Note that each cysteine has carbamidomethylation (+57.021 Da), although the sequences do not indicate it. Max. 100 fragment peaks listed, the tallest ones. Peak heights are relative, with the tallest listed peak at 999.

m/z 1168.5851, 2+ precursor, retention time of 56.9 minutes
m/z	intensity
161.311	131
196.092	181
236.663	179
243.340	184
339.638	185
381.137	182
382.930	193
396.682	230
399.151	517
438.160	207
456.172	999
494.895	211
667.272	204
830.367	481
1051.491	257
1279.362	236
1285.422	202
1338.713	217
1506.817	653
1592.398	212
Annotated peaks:
  1506.817 y14
  399.151 b4
  456.172 b5 +G
  830.367 b8 +LNF
  381.137 b4-18
  438.160 b5-18
Proposed sequence: [Gln->pyro-Glu]-QSEAGLNFPAGININTLTTTYK - 60%

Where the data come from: Species of origin: Flavobacterium johnsoniae UW101. Conditions of this sample: strain: UW101; extract: SDS-PAGE gel bands, trypsin digest. Protease: trypsin. Instrument | Orbitrap Fusion Lumos.